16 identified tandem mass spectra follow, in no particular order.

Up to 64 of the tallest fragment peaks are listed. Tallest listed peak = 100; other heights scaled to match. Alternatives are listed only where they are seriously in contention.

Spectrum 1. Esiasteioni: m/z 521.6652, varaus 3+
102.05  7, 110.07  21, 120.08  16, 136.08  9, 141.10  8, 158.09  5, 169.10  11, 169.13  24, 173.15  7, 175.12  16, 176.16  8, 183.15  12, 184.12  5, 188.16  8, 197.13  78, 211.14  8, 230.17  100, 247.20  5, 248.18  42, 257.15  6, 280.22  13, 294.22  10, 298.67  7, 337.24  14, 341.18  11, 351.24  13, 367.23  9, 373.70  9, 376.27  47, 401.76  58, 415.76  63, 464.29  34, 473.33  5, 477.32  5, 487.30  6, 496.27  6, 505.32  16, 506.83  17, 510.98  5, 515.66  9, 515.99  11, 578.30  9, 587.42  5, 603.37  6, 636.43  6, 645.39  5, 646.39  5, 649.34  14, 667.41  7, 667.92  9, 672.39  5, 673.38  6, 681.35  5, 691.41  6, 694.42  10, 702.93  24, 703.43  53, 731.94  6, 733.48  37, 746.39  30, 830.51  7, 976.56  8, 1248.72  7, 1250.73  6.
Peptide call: [+229.1629]-K[+229.1629]NEPIFK[+229.1629] (prob. 0.98)
Monoisotopic mass: 1561.9800 Da
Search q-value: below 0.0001
Protein match: U2 snRNP-associated SURP motif-containing protein (U2surp, Q6NV83)
Observed mass: 1561.974 Da
Fragment ions: 230.17 is tag ion; 415.76 is b3(2+); 376.27 is y1; 733.48 is y4; 464.29 is b4(2+); 120.08 is F immonium; 351.24 is b2(2+); 515.99 is p-17(3+); 294.22 is b1(2+); 515.66 is p-18(3+); 976.56 is y6; 102.05 is E immonium; 830.51 is b3; 636.43 is y3; 587.42 is b1

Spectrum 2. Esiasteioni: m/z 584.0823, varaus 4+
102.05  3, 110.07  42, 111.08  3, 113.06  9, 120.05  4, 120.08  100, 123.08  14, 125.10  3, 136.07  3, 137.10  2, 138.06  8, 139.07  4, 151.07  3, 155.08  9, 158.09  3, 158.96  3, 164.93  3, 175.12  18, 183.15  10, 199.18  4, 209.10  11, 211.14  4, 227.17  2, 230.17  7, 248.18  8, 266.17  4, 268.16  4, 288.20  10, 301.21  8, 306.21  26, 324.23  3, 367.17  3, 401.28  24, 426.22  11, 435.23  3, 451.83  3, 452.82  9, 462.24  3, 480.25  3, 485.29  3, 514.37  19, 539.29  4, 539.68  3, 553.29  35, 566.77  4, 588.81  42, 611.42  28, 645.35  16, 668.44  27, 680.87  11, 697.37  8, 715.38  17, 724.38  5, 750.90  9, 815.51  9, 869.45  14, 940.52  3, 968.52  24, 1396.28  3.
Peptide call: [+229.1629]-APSPDTAVHALASAFGPLLLR (prob. 0.99)
Monoisotopic mass: 2332.3106 Da
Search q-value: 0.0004
Protein match: Phosphatidylinositol 3-kinase regulatory subunit beta (Pik3r2, O08908)
Observed mass: 2332.300 Da
Fragment ions: 120.08 is F immonium; 588.81 is b10(2+); 110.07 is H immonium; 553.29 is b9(2+); 611.42 is y5; 668.44 is y6; 306.21 is y5(2+); 401.28 is y3; 968.52 is b8; 514.37 is y4; 175.12 is y1; 715.38 is b13-18(2+); 645.35 is b11(2+); 869.45 is b7; 209.10 is internal HA; 680.87 is b12(2+); 288.20 is y2; 183.15 is internal PL-28; 155.08 is internal GP; 815.51 is y7; 750.90 is b14-18(2+); 301.21 is b1; 697.37 is b5; 230.17 is tag ion; 724.38 is b13(2+); 268.16 is internal GPL; 199.18 is internal LL-28; 211.14 is internal PL; 940.52 is a8; 324.23 is internal PLL; 485.29 is b3; 158.09 is y1-17; 227.17 is internal LL

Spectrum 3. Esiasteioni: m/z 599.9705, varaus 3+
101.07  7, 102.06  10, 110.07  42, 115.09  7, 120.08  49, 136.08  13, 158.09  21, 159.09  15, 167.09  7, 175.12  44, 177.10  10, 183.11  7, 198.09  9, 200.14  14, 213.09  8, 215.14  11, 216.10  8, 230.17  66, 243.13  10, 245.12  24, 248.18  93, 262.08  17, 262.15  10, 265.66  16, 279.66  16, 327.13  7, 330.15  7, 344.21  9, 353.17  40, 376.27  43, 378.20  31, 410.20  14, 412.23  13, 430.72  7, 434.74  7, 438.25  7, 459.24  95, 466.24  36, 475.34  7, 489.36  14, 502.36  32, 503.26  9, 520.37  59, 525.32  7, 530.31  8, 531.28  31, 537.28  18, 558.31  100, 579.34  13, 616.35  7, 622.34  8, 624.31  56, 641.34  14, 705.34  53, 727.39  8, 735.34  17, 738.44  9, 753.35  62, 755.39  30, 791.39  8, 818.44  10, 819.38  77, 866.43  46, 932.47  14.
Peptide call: [+229.1629]-NDVM[+15.9949]NLLESAGFSR (prob. 0.99)
Monoisotopic mass: 1796.8930 Da
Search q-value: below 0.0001
Protein match: Structural maintenance of chromosomes protein 3 (Smc3, Q9CW03)
Observed mass: 1796.890 Da
Fragment ions: 558.31 is b3; 459.24 is b2; 819.38 is b5; 230.17 is tag ion; 753.35 is y7; 624.31 is y6; 705.34 is b4; 120.08 is F immonium; 866.43 is y8; 175.12 is y1; 466.24 is y4; 755.39 is b5-64; 245.12 is y2-17; 158.09 is y1-17; 537.28 is y5; 262.08 is internal M[+15.9949]N; 735.34 is y7-18; 641.34 is b4-64; 932.47 is b6; 215.14 is internal LE-28; 243.13 is internal LE; 102.06 is E immonium; 262.15 is y2; 344.21 is b1; 198.09 is internal SAG-18; 530.31 is a3; 216.10 is internal SAG; 791.39 is a5

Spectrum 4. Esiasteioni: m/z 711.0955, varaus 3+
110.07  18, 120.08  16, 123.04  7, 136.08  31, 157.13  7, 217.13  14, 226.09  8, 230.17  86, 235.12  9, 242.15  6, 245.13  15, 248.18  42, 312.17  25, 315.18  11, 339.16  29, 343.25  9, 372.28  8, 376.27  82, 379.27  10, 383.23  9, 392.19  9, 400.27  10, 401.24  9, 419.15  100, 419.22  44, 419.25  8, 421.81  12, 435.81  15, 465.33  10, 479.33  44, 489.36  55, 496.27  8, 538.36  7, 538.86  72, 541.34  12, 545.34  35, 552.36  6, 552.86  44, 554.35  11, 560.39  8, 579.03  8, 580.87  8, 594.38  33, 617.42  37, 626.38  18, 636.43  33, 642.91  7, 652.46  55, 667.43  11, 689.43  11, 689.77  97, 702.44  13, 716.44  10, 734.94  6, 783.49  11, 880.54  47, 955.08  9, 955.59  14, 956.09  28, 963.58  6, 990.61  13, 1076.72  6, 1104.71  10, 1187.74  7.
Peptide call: [+229.1629]-GIK[+229.1629]LSFM[+15.9949]PFFLK[+229.1629] (prob. 0.90)
Monoisotopic mass: 2130.2884 Da
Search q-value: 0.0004
Protein match: Lipoamide acyltransferase component of branched-chain alpha-keto acid dehydrogenase complex, mitochondrial (Dbt, P53395)
Observed mass: 2130.265 Da
Fragment ions: 689.77 is p-64(3+); 230.17 is tag ion; 376.27 is y1; 489.36 is y2; 880.54 is y5; 479.33 is b5(2+); 552.86 is b6(2+); 636.43 is y3; 626.38 is b7(2+); 120.08 is F immonium; 435.81 is b4(2+); 783.49 is y4; 379.27 is b3(2+); 1104.71 is b6; 400.27 is b2; 392.19 is internal PFF; 372.28 is a2; 1076.72 is a6; 963.58 is y6-64

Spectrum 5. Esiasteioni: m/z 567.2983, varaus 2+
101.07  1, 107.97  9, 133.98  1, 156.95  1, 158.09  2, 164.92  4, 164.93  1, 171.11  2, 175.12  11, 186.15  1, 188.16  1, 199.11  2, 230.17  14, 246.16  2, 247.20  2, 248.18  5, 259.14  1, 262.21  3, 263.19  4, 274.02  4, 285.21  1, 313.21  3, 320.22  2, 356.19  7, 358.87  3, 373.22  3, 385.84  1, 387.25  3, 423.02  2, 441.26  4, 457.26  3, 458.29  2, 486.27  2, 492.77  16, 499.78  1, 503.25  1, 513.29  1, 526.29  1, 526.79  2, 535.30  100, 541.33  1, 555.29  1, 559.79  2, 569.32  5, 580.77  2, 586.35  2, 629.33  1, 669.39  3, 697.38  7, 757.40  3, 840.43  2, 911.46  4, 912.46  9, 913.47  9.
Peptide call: [+229.1629]-M[+15.9949]QQQPTR (prob. 0.90)
Monoisotopic mass: 1132.5862 Da
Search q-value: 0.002
Protein match: ATP-binding cassette sub-family F member 3 (Abcf3, Q8K268)
Observed mass: 1132.582 Da
Fragment ions: 535.30 is p-64(2+); 230.17 is tag ion; 175.12 is y1; 356.19 is y3-17; 697.38 is b4-64; 569.32 is b3-64; 441.26 is b2-64; 757.40 is y6; 373.22 is y3; 840.43 is b5-18; 158.09 is y1-17; 259.14 is y2-17; 101.07 is Q immonium; 629.33 is y5

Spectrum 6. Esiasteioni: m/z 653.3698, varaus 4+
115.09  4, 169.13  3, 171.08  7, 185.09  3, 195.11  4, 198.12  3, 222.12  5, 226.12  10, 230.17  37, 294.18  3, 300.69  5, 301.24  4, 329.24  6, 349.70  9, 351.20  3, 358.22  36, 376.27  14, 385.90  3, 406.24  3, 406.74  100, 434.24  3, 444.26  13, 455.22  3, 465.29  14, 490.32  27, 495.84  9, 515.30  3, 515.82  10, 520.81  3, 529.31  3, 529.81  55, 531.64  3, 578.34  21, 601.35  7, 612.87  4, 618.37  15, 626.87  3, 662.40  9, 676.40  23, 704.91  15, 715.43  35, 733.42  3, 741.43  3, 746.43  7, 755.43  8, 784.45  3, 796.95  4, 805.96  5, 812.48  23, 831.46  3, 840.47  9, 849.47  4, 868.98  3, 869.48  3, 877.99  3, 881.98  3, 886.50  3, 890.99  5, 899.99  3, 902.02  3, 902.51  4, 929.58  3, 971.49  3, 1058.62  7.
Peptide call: [+229.1629]-VDAGK[+229.1629]EPPVGTTSTPPQNK[+229.1629] (prob. 0.99)
Monoisotopic mass: 2609.4633 Da
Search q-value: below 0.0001
Protein match: Transcriptional regulator Kaiso (Zbtb33, Q8BN78)
Observed mass: 2609.450 Da
Fragment ions: 406.74 is y5(2+); 529.81 is b6(2+); 230.17 is tag ion; 358.22 is y4(2+); 715.43 is y4; 490.32 is y2; 812.48 is y5; 676.40 is b9(2+); 578.34 is b7(2+); 704.91 is b10(2+); 618.37 is y3; 465.29 is b5(2+); 376.27 is y1; 444.26 is b2; 226.12 is internal PQ; 349.70 is y4-17(2+); 840.47 is b13-18(2+); 755.43 is b11(2+); 1058.62 is b6; 746.43 is b11-18(2+); 601.35 is y3-17; 329.24 is b1; 890.99 is b14-18(2+); 805.96 is b12(2+); 849.47 is b13(2+); 195.11 is internal PP; 796.95 is b12-18(2+); 301.24 is a1; 626.87 is b8(2+); 515.30 is b3; 520.81 is b6-18(2+); 351.20 is internal PPVG; 899.99 is b14(2+); 198.12 is internal PQ-28; 294.18 is internal PPV; 929.58 is b5

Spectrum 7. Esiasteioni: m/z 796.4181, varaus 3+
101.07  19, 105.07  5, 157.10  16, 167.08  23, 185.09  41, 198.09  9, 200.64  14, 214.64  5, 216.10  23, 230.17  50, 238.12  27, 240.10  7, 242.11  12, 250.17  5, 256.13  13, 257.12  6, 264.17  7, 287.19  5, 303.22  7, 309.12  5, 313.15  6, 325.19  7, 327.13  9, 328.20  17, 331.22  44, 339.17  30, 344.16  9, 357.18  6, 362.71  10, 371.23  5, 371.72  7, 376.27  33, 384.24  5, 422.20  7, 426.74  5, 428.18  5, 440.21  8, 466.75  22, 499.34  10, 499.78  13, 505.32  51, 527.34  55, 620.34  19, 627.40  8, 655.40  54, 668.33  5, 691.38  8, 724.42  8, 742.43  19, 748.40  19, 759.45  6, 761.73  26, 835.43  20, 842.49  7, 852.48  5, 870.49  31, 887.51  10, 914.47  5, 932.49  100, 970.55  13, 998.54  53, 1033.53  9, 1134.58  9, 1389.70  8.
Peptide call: [+229.1629]-TPVQSQQPSATTPSGADEK[+229.1629] (prob. 0.99)
Monoisotopic mass: 2386.2382 Da
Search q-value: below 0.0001
Protein match: 26S proteasome non-ATPase regulatory subunit 2 (Psmd2, Q8VDM4)
Observed mass: 2386.232 Da
Fragment ions: 932.49 is y7; 527.34 is b3; 655.40 is b4; 998.54 is b7; 505.32 is y2; 230.17 is tag ion; 331.22 is b1; 185.09 is internal PS; 376.27 is y1; 870.49 is b6; 238.12 is internal PSA-18; 167.08 is internal PS-18; 216.10 is internal QS; 466.75 is y7(2+); 835.43 is y6; 101.07 is Q immonium; 748.40 is y5; 620.34 is y3; 742.43 is b5; 157.10 is internal PS-28; 256.13 is internal PSA; 970.55 is a7; 242.11 is internal PSG; 499.34 is a3; 198.09 is internal QS-18; 344.16 is internal QSQ; 1033.53 is y8; 1134.58 is y9; 691.38 is y4; 627.40 is a4; 1389.70 is y12; 724.42 is b5-18; 325.19 is internal PVQ; 303.22 is a1; 842.49 is a6; 257.12 is internal QQ; 313.15 is internal QPS; 357.18 is internal PSAT; 852.48 is b6-18; 668.33 is internal PVQSQQ; 428.18 is internal PSGAD; 914.47 is y7-18

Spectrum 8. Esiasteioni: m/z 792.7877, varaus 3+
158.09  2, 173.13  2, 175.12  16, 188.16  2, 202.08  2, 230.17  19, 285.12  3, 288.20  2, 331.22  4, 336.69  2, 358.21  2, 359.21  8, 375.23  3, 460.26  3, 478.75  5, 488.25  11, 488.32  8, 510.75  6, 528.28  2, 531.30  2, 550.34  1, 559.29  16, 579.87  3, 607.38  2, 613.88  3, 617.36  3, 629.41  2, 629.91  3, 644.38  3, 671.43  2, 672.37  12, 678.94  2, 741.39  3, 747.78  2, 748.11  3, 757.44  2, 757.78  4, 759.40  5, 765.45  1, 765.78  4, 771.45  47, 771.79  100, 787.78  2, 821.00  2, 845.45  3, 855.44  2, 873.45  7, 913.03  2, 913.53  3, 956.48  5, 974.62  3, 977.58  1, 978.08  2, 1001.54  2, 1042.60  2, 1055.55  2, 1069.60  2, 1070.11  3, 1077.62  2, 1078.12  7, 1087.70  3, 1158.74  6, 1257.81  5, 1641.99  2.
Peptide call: [+229.1629]-EEAISNM[+15.9949]VVALK[+229.1629]ELSIR (prob. 0.99)
Monoisotopic mass: 2375.3500 Da
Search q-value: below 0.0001
Observed mass: 2375.341 Da
Fragment ions: 771.79 is p-64(3+) isotope; 771.45 is p-64(3+); 230.17 is tag ion; 175.12 is y1; 559.29 is b3; 672.37 is b4; 488.25 is b2; 359.21 is b1; 488.32 is y4; 873.45 is b6; 1158.74 is y8; 759.40 is b5; 1257.81 is y9; 956.48 is b7-64; 331.22 is a1; 741.39 is b5-18; 460.26 is a2; 579.87 is y8(2+); 375.23 is y3; 845.45 is a6; 617.36 is y5; 644.38 is a4; 629.91 is y9(2+) isotope; 974.62 is y6; 1087.70 is y7; 629.41 is y9(2+); 678.94 is y10(2+); 1055.55 is b8-64; 531.30 is a3; 855.44 is b6-18; 288.20 is y2; 158.09 is y1-17; 671.43 is internal ALK[+229.1629]E; 358.21 is y3-17

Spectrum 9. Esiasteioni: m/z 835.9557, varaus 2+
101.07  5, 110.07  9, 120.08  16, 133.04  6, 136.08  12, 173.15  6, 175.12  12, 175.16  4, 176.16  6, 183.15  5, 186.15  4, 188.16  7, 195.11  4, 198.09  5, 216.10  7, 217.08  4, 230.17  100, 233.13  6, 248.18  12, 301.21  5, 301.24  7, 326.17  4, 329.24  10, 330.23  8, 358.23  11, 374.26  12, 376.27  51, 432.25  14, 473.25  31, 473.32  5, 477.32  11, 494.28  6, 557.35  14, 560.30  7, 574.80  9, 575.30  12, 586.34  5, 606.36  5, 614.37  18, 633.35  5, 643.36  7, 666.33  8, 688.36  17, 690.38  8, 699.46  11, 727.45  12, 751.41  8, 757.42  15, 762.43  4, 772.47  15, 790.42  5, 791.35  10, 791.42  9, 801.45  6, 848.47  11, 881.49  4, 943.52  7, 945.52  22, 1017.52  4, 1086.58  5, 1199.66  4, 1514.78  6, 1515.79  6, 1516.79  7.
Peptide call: [+229.1629]-QDLGFFQETK[+229.1629] (prob. 0.99)
Monoisotopic mass: 1669.9081 Da
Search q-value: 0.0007
Protein match: Antigen peptide transporter 2 (Tap2, P36371)
Observed mass: 1669.897 Da
Fragment ions: 230.17 is tag ion; 376.27 is y1; 473.25 is b2; 120.08 is F immonium; 358.23 is b1; 477.32 is y2; 330.23 is a1; 643.36 is b4; 790.42 is b5; 101.07 is Q immonium; 606.36 is y3; 586.34 is b3; 881.49 is y5; 762.43 is a5

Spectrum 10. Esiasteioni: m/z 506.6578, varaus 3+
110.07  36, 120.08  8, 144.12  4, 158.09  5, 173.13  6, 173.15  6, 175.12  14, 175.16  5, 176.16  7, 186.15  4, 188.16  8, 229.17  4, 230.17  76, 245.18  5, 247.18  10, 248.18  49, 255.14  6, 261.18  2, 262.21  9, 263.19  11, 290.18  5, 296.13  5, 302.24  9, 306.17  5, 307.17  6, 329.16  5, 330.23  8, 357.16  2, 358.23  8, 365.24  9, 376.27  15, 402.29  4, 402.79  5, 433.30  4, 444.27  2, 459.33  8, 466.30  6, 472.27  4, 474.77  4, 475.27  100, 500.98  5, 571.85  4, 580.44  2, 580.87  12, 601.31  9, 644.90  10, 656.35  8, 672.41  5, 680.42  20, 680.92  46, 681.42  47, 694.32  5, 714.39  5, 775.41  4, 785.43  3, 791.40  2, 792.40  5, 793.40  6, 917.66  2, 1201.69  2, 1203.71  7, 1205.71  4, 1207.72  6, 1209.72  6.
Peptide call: [+229.1629]-QNEIAK[+229.1629]K[+229.1629] (prob. 0.90)
Monoisotopic mass: 1516.9546 Da
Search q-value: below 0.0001
Protein match: Structural maintenance of chromosomes protein 1A (Smc1a, Q9CU62)
Observed mass: 1516.952 Da
Fragment ions: 230.17 is tag ion; 376.27 is y1; 580.87 is y6(2+); 601.31 is b3; 358.23 is b1; 330.23 is a1; 459.33 is y4(2+); 500.98 is p-17(3+); 402.79 is y3(2+); 714.39 is b4; 472.27 is b2; 571.85 is b6(2+); 785.43 is b5; 917.66 is y4; 444.27 is a2

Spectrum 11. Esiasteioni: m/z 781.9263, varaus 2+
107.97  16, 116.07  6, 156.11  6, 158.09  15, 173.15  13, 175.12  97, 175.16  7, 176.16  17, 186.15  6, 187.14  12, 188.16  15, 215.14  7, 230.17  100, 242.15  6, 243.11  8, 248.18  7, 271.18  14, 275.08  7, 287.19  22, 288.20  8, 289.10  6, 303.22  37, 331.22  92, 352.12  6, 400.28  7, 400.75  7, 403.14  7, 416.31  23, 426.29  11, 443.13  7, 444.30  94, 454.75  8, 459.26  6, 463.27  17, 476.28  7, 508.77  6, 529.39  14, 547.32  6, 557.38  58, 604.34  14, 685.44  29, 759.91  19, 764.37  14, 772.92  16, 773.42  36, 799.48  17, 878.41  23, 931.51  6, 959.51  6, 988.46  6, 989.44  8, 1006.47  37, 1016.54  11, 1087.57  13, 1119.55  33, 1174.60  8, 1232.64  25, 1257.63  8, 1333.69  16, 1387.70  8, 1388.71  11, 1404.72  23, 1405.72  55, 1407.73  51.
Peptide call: [+229.1629]-TLIQNC[+57.0215]GASTIR (prob. 0.99)
Monoisotopic mass: 1561.8449 Da
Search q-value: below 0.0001
Protein match: T-complex protein 1 subunit gamma (Cct3, P80318)
Observed mass: 1561.838 Da
Fragment ions: 230.17 is tag ion; 175.12 is y1; 444.30 is b2; 331.22 is b1; 557.38 is b3; 1006.47 is y9; 303.22 is a1; 773.42 is p-17(2+); 1119.55 is y10; 685.44 is b4; 1232.64 is y11; 416.31 is a2; 878.41 is y8; 799.48 is b5; 772.92 is p-18(2+); 158.09 is y1-17; 604.34 is y6; 529.39 is a3; 764.37 is y7; 271.18 is y2-17; 1087.57 is b8; 187.14 is internal TI-28; 1016.54 is b7; 426.29 is b2-18; 288.20 is y2; 1174.60 is b9; 243.11 is internal QN; 1257.63 is b10-18; 989.44 is y9-17; 403.14 is internal QNC[+57.0215]; 275.08 is internal NC[+57.0215]; 215.14 is internal TI; 476.28 is y4; 459.26 is y4-17; 988.46 is y9-18; 931.51 is a6; 547.32 is y5; 959.51 is b6; 289.10 is internal C[+57.0215]GA; 242.15 is internal IQ

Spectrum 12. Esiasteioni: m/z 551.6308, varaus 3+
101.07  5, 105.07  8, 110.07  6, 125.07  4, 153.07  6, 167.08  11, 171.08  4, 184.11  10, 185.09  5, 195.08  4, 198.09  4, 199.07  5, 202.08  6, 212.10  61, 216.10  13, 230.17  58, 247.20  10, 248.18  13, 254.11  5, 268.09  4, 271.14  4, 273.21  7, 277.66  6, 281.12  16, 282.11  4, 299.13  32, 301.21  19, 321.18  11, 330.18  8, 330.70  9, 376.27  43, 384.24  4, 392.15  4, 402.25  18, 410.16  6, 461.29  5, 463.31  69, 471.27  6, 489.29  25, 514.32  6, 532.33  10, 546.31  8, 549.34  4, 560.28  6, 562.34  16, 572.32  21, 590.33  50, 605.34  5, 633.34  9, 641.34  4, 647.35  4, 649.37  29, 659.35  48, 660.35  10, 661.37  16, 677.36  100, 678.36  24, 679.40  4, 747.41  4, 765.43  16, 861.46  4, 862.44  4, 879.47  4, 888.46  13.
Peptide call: [+229.1629]-ATSTSPNSQSSK[+229.1629] (prob. 0.99)
Monoisotopic mass: 1651.8783 Da
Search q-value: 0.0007
Protein match: Protein PRRC2C (Prrc2c, Q3TLH4)
Observed mass: 1651.871 Da
Fragment ions: 677.36 is b5; 463.31 is y2; 212.10 is internal PN; 230.17 is tag ion; 590.33 is b4; 659.35 is b5-18; 376.27 is y1; 299.13 is internal SPN; 649.37 is a5; 489.29 is b3; 572.32 is b4-18; 301.21 is b1; 402.25 is b2; 562.34 is a4; 765.43 is y5; 661.37 is y4-17; 281.12 is internal SPN-18; 216.10 is internal SQ; 888.46 is b7; 167.08 is internal SP-18; 184.11 is internal PN-28; 532.33 is y3-18; 330.70 is y4-18(2+); 273.21 is a1; 471.27 is b3-18; 202.08 is internal NS; 185.09 is internal SP; 461.29 is a3; 101.07 is Q immonium; 198.09 is internal SQ-18; 879.47 is y6; 861.46 is y6-18; 747.41 is y5-18; 862.44 is y6-17; 384.24 is b2-18

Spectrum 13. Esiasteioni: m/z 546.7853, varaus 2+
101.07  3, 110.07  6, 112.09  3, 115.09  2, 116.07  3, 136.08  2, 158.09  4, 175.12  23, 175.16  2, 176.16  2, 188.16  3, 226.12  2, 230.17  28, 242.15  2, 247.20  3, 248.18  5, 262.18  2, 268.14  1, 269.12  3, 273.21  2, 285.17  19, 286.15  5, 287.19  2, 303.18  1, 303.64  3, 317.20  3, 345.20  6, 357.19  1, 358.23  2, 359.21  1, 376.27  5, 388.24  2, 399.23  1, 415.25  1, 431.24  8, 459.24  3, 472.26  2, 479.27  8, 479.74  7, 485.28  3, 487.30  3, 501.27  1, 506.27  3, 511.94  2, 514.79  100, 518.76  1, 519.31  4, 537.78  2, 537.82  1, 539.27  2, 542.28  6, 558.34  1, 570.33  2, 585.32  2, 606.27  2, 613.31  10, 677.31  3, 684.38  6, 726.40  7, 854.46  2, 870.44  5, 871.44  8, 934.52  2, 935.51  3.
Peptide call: [+229.1629]-DNM[+15.9949]ALQR (prob. 0.99)
Monoisotopic mass: 1091.5596 Da
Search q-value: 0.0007
Protein match: Stress-70 protein, mitochondrial (Hspa9, P38647)
Observed mass: 1091.556 Da
Fragment ions: 514.79 is p-64(2+); 230.17 is tag ion; 175.12 is y1; 613.31 is b4-64; 431.24 is a2; 726.40 is b5-64; 542.28 is b3-64; 345.20 is b1; 684.38 is y6-64; 286.15 is y2-17; 158.09 is y1-17; 459.24 is b2; 112.09 is R-17 immonium; 487.30 is y4; 677.31 is b4; 101.07 is Q immonium; 317.20 is a1; 854.46 is b6-64; 537.78 is p-18(2+); 570.33 is y5-64; 606.27 is b3; 399.23 is y3-17; 303.18 is y2

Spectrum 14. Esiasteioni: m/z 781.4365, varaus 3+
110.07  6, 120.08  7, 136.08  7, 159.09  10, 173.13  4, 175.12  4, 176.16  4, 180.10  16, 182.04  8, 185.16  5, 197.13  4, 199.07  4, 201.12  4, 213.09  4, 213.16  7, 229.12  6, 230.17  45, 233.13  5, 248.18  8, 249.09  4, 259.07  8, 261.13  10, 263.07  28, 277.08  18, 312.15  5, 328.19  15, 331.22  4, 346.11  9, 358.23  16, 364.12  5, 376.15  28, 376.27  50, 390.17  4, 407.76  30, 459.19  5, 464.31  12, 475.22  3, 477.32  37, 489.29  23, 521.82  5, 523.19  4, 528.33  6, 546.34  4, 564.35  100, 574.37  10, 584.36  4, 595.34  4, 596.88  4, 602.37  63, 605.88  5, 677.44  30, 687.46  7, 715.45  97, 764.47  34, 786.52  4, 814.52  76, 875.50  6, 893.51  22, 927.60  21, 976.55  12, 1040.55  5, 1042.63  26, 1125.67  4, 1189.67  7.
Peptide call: [+229.1629]-TGTIIVIDM[+15.9949]LM[+15.9949]ESISTK[+229.1629] (prob. 0.99)
Monoisotopic mass: 2341.2890 Da
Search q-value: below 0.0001
Protein match: Tyrosine-protein phosphatase non-receptor type 6 (Ptpn6, P29351)
Observed mass: 2341.288 Da
Fragment ions: 564.35 is y3; 715.45 is b5; 814.52 is b6; 602.37 is b4; 376.27 is y1; 230.17 is tag ion; 477.32 is y2; 764.47 is y5; 677.44 is y4; 376.15 is internal IDM[+15.9949]; 263.07 is internal DM[+15.9949]; 1042.63 is b8; 489.29 is b3; 893.51 is y6; 927.60 is b7; 277.08 is internal M[+15.9949]E; 328.19 is internal VID; 976.55 is y7-64; 261.13 is internal M[+15.9949]L; 574.37 is a4; 346.11 is internal M[+15.9949]ES-18; 259.07 is internal M[+15.9949]E-18; 1189.67 is b9; 687.46 is a5; 213.16 is internal IV; 875.50 is y6-18; 229.12 is internal ID; 185.16 is internal IV-28; 364.12 is internal M[+15.9949]ES; 233.13 is internal M[+15.9949]L-28; 1040.55 is y7; 331.22 is b1; 546.34 is y3-18; 1125.67 is b9-64; 249.09 is internal M[+15.9949]E-28; 201.12 is internal SI; 390.17 is internal LM[+15.9949]E; 786.52 is a6; 584.36 is b4-18; 523.19 is internal DM[+15.9949]LM[+15.9949]; 173.13 is internal SI-28; 475.22 is internal VIDM[+15.9949]

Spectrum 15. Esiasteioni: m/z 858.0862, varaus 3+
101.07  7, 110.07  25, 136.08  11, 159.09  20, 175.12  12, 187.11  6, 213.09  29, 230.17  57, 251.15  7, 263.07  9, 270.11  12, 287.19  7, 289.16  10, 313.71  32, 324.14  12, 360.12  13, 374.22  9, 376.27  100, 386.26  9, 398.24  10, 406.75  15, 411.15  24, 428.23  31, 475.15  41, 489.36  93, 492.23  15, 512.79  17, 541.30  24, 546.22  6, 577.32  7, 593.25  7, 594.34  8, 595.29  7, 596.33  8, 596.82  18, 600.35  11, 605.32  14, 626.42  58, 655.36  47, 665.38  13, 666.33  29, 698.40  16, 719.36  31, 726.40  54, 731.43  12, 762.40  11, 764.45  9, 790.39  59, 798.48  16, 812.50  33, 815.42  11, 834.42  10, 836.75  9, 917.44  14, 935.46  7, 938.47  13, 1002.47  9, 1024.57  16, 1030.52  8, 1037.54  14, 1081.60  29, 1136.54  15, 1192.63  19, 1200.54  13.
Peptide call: [+229.1629]-M[+15.9949]DINAPDM[+15.9949]DVQGPDWHLK[+229.1629] (prob. 0.99)
Monoisotopic mass: 2571.2503 Da
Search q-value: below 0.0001
Protein match: AHNAK nucleoprotein (Ahnak, E9Q616)
Observed mass: 2571.237 Da
Fragment ions: 376.27 is y1; 489.36 is y2; 790.39 is b5; 626.42 is y3; 230.17 is tag ion; 726.40 is b5-64; 655.36 is b4-64; 475.15 is internal PDM[+15.9949]D; 812.50 is y4; 313.71 is y3(2+); 428.23 is b2-64; 719.36 is b4; 213.09 is internal PD; 1081.60 is y7; 110.07 is H immonium; 541.30 is y7(2+); 159.09 is W immonium; 1192.63 is y8-17; 596.82 is y8-17(2+); 512.79 is y6(2+); 1024.57 is y6; 406.75 is y4(2+); 492.23 is b2; 605.32 is b3; 1200.54 is b9-64; 360.12 is internal PDM[+15.9949]; 938.47 is b7-64; 270.11 is internal GPD; 324.14 is internal WH; 762.40 is a5; 398.24 is y4-17(2+); 263.07 is internal DM[+15.9949]; 836.75 is p-64(3+); 1002.47 is b7; 596.33 is y8-18(2+); 101.07 is Q immonium; 251.15 is internal HL; 577.32 is a3

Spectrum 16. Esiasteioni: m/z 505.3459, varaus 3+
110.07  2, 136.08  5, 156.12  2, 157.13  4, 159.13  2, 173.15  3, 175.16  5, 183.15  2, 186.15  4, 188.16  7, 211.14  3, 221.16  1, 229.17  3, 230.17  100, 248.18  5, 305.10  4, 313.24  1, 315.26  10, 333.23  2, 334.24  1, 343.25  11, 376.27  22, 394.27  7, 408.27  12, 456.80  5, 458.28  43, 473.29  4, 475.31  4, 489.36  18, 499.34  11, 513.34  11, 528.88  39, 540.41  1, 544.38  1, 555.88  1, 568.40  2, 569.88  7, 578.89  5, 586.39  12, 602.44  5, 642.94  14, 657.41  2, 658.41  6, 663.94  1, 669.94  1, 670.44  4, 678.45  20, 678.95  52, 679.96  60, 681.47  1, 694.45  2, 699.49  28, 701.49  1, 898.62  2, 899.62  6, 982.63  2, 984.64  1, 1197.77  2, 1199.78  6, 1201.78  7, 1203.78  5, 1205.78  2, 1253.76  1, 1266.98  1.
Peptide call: [+229.1629]-IDK[+229.1629]PILK[+229.1629] (prob. 0.99)
Monoisotopic mass: 1513.0212 Da
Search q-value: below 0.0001
Protein match: Large ribosomal subunit protein uL2 (Rpl8, P62918)
Observed mass: 1513.016 Da
Fragment ions: 230.17 is tag ion; 458.28 is b2; 528.88 is y5(2+); 699.49 is y4; 376.27 is y1; 489.36 is y2; 408.27 is b3(2+); 586.39 is y6(2+); 513.34 is b5(2+); 499.34 is p-18(3+); 343.25 is b1; 315.26 is a1; 569.88 is b6(2+); 602.44 is y3; 456.80 is b4(2+); 568.40 is internal K[+229.1629]PI

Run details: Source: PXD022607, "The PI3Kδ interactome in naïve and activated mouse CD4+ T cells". The sample was obtained from Mus musculus. Sample conditions: material: CD4+ T cell blasts; extract: streptavidin affinity purification; mixed: p110δ-AviTag vs control pull-down, unstimulated vs TCR-stimulated. The protein sample was treated with trypsin for digestion. Recorded with HCD fragmentation (instrument: Q Exactive Plus).